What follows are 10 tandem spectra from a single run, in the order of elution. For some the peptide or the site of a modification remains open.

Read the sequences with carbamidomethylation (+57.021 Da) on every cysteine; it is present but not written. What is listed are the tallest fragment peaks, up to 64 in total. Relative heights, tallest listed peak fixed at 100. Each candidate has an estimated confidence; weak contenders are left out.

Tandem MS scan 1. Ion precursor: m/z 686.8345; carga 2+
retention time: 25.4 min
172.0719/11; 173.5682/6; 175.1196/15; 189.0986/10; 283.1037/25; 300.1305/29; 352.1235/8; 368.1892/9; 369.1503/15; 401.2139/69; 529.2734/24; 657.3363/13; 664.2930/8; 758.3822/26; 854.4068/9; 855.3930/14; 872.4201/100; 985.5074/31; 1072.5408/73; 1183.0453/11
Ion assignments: 175.12 y1+ +R | 401.21 y3+ +PE | 529.27 y4+ +Q | 657.34 y5+ +Q | 758.38 y6+ +T | 872.42 y7+ +N | 985.51 y8+ +I | 1072.54 y9+ +S | 172.07 b2+ +NG | 300.13 b3+ +Q | 854.41 y7-H2O+ | 855.39 y7-NH3+ | 283.10 b3-NH3+ | 369.15 b4-H2O+
Top candidate: NGQSINTQQPER picked at isotope +1
Estimated confidence: 99%
Intensity explained: 90%
Precursor neutral mass: 1371.654 Da (M+1 peak)

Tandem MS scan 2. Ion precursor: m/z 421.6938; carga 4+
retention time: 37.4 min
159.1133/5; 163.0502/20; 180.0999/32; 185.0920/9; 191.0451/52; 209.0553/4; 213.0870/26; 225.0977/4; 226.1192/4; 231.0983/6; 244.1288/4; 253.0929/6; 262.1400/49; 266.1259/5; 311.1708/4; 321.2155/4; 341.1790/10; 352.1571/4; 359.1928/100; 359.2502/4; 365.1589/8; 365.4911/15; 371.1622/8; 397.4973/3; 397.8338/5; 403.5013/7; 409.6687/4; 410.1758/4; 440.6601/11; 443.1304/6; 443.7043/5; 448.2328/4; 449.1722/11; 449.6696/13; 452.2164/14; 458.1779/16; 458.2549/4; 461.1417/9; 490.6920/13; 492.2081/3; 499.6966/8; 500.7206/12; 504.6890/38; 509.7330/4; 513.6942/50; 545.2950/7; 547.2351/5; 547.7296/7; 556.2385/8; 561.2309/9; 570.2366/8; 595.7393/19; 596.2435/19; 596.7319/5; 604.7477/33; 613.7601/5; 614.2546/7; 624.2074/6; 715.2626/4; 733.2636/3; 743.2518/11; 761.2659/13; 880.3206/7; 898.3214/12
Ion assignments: 262.14 y2+ +DK | 359.19 y3+ +P | 180.10 y3++ | 458.25 y4+ +V | 545.30 y5+ +S | 209.06 b2+ +E(na)G | 461.14 b4+ +DH | 624.21 b5+ +Y | 761.27 b6+ +H | 898.32 b7+ +H | 449.67 b7++ | 513.69 b8++ +Q | 570.24 b9++ +I | 613.76 b10++ +S | 244.13 y2-H2O+ | 341.18 y3-H2O+ | 191.05 b2-H2O+ | 443.13 b4-H2O+ | 743.25 b6-H2O+ | 880.32 b7-H2O+ | 440.66 b7-H2O++ | 504.69 b8-H2O++ | 561.23 b9-H2O++ | 604.75 b10-H2O++ | 733.26 a6+ | 185.09 int. PD-CO | 213.09 int. PD | 225.10 int. DH-CO | 253.09 int. DH | 266.13 int. HQ
Top candidate: EGDHYHHQISVPDK plus a sodium ion in place of a proton (+21.982 Da), site not determined
Estimated confidence: 90%
Precursor neutral mass: 1682.746 Da

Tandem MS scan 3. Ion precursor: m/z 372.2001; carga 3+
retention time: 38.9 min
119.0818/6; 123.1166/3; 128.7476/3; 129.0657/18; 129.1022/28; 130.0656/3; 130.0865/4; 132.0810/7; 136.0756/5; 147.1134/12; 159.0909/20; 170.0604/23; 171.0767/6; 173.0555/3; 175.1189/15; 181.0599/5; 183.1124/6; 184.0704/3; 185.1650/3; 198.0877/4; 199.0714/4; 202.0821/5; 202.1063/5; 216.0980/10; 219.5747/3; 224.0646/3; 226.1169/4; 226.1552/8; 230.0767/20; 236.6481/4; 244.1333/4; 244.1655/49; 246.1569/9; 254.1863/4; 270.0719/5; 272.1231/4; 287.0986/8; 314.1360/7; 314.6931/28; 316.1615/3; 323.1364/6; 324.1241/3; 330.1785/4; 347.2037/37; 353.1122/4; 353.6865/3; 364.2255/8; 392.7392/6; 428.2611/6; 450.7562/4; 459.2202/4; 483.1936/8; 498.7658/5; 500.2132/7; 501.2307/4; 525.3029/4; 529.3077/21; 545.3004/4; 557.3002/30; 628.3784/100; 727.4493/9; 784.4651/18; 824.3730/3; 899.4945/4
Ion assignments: 175.12 y1+ +R | 246.16 y2+ +A | 347.20 y3+ +T | 529.31 y5+ +T(-h2o)V | 628.38 y6+ +V | 314.69 y6++ | 727.45 y7+ +V | 364.23 y7++ | 784.47 y8+ +G | 392.74 y8++ | 899.49 y9+ +D | 216.10 b2+ +TN | 330.18 y3-NH3+ | 428.26 y4-H2O+ | 498.77 y10-NH3++ | 198.09 b2-H2O+ | 199.07 b2-NH3+ | 173.06 int. DG | 183.11 int. VT(-h2o) | 202.08 int. ND-CO | 230.08 int. ND | 272.12 int. DGV | 287.10 int. NDG
Top candidate: TNDGVVT(-h2o)VTAR
Estimated confidence: 75%
Precursor neutral mass: 1113.578 Da

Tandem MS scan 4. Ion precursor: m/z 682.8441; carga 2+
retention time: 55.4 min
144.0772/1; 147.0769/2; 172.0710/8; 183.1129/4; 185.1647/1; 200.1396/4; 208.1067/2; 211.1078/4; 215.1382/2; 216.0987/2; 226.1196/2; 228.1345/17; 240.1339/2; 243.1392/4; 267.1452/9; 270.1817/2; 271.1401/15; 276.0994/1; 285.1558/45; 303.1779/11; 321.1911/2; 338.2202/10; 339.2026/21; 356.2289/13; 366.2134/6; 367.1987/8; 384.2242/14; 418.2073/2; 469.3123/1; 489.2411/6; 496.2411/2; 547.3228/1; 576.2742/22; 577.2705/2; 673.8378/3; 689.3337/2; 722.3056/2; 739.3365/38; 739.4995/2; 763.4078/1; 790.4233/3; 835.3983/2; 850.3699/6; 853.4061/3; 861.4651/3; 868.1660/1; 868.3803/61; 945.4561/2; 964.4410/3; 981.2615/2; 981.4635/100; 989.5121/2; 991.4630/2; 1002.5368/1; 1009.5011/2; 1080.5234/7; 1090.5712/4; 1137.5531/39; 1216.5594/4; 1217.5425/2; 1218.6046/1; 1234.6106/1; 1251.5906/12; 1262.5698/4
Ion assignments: 147.08 y1+ +Q | 303.18 y2+ +R | 418.21 y3+ +D | 489.24 y4+ +A | 576.27 y5+ +S | 739.34 y6+ +Y | 868.38 y7+ +E | 981.46 y8+ +I | 1080.52 y9+ +V | 1137.55 y10+ +G | 1251.59 y11+ +N | 228.13 b2+ +IN | 285.16 b3+ +G | 384.22 b4+ +V | 1218.60 b11+ | 722.31 y6-NH3+ | 850.37 y7-H2O+ | 964.44 y8-NH3+ | 211.11 b2-NH3+ | 267.15 b3-H2O+ | 366.21 b4-H2O+ | 367.20 b4-NH3+ | 200.14 a2+ | 356.23 a4+ | 673.84 precursor-H2O++ | 144.08 int. NG-CO | 172.07 int. NG | 270.18 int. GVI | 271.14 int. NGV
Top candidate: INGVIEYSADRQ
Estimated confidence: 99%
Intensity explained: 82%
Precursor neutral mass: 1363.674 Da

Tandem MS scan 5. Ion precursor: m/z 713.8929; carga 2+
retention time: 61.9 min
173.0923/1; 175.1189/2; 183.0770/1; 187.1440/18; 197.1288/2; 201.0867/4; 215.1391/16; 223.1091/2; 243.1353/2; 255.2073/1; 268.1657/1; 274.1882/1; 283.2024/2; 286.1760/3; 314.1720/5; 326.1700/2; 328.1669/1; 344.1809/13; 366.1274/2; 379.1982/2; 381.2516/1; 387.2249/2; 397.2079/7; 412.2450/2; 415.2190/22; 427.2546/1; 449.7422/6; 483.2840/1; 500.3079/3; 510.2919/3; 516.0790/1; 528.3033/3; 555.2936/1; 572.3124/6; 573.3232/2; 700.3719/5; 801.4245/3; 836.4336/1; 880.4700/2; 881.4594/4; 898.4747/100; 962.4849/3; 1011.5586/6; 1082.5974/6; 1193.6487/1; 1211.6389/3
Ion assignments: 175.12 y1+ +R | 274.19 y2+ +V | 572.31 y5+ +PSN | 700.37 y7+ +GA | 801.42 y8+ +T | 898.47 y9+ +P | 449.74 y9++ | 1011.56 y10+ +L | 1082.60 y11+ +A | 1211.64 y12+ +E | 215.14 b2+ +TL | 344.18 b3+ +E | 415.22 b4+ +A | 528.30 b5+ +L | 555.29 y5-NH3+ | 880.47 y9-H2O+ | 197.13 b2-H2O+ | 326.17 b3-H2O+ | 397.21 b4-H2O+ | 510.29 b5-H2O+ | 187.14 a2+ | 387.22 a4+ | 500.31 a5+ | 173.09 int. EA-CO | 183.08 int. EA-H2O | 201.09 int. EA | 243.14 int. LE | 314.17 int. LEA | 427.25 int. LEAL
Top candidate: TLEALPTGAPSNVR picked at isotope +1
Estimated confidence: 99%
Intensity explained: 89%
Precursor neutral mass: 1425.771 Da (M+1 peak)

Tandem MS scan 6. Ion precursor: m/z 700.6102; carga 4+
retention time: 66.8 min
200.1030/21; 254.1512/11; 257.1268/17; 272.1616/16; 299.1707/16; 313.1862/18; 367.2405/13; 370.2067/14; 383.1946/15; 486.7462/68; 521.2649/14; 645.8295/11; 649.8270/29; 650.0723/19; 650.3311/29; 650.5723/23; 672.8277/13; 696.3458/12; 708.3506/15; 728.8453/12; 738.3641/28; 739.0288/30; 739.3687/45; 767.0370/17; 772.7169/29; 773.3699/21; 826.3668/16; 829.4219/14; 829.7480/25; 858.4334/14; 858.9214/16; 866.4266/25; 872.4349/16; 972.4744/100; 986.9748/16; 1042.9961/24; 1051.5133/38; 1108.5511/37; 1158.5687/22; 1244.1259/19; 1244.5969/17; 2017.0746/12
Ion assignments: 738.36 y6+ | 972.47 y8+ +PH | 486.75 y8++ | 858.43 y15++ | 986.97 y17++ +EQ | 1051.51 y18++ +E | 739.03 y19+++ +L | 1158.57 y20++ +T | 772.72 y20+++ | 829.42 y22+++ +GL | 313.19 b3+ +IAQ | 370.21 b4+ +G | 1043.00 y18-NH3++ | 200.10 int. AQ | 254.15 int. GLT-H2O | 257.13 int. AQG | 272.16 int. GLT | 299.17 int. QGL | 739.37 y19+++ 13C
Top candidate: IAQGLTLEEQGHHLEAVPHYEEGLK picked at isotope +1
Estimated confidence: 90%
Intensity explained: 56%
Precursor neutral mass: 2798.412 Da (M+1 peak)

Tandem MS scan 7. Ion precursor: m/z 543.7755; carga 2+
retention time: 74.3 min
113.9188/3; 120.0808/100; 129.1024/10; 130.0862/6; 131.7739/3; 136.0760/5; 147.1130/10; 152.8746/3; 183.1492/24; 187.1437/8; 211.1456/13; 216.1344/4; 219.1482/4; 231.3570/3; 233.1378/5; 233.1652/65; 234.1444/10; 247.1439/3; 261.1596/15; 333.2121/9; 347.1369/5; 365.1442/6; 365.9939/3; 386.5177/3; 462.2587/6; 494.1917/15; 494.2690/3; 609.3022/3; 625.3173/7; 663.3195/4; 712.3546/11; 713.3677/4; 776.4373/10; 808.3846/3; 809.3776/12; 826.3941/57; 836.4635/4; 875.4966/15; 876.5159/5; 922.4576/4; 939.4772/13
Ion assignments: 147.11 y1+ +K | 234.14 y2+ +S | 333.21 y3+ +V | 462.26 y4+ +E | 625.32 y5+ +Y | 712.35 y6+ +S | 826.39 y7+ +N | 939.48 y8+ +L | 261.16 b2+ +FL | 129.10 y1-H2O+ | 130.09 y1-NH3+ | 216.13 y2-H2O+ | 808.38 y7-H2O+ | 922.46 y8-NH3+ | 233.17 a2+ | 347.14 int. NSY-H2O | 365.14 int. NSY | 494.19 int. NSYE | 120.08 Imm-F | 136.08 Imm-Y
Top candidate: FLNSYEVSK
Estimated confidence: 99%
Intensity explained: 73%
Precursor neutral mass: 1085.536 Da

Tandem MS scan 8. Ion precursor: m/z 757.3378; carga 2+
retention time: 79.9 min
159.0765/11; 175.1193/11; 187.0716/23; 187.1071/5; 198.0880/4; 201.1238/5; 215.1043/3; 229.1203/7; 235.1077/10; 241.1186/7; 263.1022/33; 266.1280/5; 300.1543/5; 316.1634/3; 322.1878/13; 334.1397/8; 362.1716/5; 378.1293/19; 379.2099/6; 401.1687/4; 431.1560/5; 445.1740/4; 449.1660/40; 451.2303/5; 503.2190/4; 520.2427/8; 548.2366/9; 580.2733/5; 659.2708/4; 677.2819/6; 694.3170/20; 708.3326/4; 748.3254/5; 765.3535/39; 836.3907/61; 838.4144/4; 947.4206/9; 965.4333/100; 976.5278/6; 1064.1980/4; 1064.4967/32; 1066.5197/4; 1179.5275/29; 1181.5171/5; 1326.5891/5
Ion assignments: 175.12 y1+ +R | 322.19 y2+ +F | 451.23 y3+ +E | 580.27 y4+ +E | 694.32 y5+ +N | 765.35 y6+ +A | 836.39 y7+ +A | 965.43 y8+ +E | 1064.50 y9+ +V | 1179.53 y10+ +D | 1326.59 y11+ +F | 187.07 b2+ +AD | 334.14 b3+ +F | 449.17 b4+ +D | 548.24 b5+ +V | 677.28 b6+ +E | 947.42 y8-H2O+ | 431.16 b4-H2O+ | 659.27 b6-H2O+ | 159.08 a2+ | 520.24 a5+ | 187.11 int. DV-CO | 201.12 int. VE-CO | 215.10 int. DV | 229.12 int. VE | 235.11 int. DF-CO | 263.10 int. DF | 300.15 int. VEA | 362.17 int. FDV | 378.13 int. DFD
Top candidate: ADFDVEAANEEFR picked at isotope +1
Estimated confidence: 99%
Intensity explained: 89%
Precursor neutral mass: 1512.661 Da (M+1 peak)

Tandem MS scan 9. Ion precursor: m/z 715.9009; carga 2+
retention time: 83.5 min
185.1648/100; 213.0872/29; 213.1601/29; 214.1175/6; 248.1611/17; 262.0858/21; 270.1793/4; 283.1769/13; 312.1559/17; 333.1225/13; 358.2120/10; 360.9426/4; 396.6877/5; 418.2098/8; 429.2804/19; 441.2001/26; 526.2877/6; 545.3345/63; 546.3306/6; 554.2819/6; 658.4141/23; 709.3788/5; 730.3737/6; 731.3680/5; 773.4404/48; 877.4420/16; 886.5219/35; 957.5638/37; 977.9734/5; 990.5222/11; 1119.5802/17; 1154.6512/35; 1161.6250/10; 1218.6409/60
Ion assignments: 248.16 y2+ +TK | 545.33 y5+ +PSI | 658.41 y6+ +L | 773.44 y7+ +D | 886.52 y8+ +I | 957.56 y9+ +A | 1161.63 y11+ +GM(ox) | 1218.64 y12+ +G | 213.16 b2+ +LV | 270.18 b3+ +G | 185.16 a2+ | 214.12 int. VGG | 262.09 int. GGM(ox) | 333.12 int. GGM(ox)A
Top candidate: LVGGM(ox)AIDLPSITK
Estimated confidence: 99%
Intensity explained: 65%
Precursor neutral mass: 1429.787 Da

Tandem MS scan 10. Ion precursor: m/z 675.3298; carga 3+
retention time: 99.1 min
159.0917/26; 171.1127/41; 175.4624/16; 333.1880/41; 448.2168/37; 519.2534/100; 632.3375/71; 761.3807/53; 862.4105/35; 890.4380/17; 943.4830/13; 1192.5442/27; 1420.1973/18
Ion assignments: 333.19 y3+ +SAR | 448.22 y4+ +D | 519.25 y5+ +A | 632.34 y6+ +I | 761.38 y7+ +E | 1192.54 y11+ | 171.11 b2+ +AV | 159.09 Imm-W
Top candidate: AVLSFWQENSTEIADSAR
Estimated confidence: 90%
Intensity explained: 80%
Precursor neutral mass: 2022.968 Da

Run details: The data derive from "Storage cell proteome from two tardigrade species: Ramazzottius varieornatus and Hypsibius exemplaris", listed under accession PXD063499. The study covers Ramazzottius varieornatus and Hypsibius exemplaris. Enzymatic digestion was performed using trypsin. Spectra were recorded on Orbitrap Exploris 480 using HCD fragmentation.